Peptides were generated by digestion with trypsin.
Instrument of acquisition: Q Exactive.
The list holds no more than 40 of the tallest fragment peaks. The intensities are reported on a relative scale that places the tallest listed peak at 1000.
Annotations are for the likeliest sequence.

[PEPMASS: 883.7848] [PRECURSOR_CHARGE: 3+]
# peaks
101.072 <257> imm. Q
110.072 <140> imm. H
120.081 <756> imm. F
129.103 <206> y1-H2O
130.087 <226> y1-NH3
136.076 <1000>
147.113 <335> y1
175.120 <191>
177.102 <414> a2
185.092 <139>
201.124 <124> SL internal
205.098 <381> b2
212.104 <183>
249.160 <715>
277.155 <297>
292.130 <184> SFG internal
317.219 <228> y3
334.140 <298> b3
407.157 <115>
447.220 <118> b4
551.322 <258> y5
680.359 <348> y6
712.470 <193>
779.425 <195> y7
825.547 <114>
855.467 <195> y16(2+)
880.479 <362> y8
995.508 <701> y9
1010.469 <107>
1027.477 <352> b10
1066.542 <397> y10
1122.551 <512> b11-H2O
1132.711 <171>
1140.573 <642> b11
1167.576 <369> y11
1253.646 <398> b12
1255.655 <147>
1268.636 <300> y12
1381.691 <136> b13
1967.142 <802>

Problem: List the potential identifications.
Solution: GFEIIEHGGSLIQTTADTVESFGIK
Match probability: 0.99
Next best: n/a

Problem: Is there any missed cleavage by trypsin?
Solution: Zero.

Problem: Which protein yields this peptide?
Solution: Uncharacterized peptidase YqhT (yqhT, P54518), residues 64 to 88.

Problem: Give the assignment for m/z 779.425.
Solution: The signal at m/z 779.425 corresponds to y7, namely the last 7 residues (VESFGIK), charge 1+.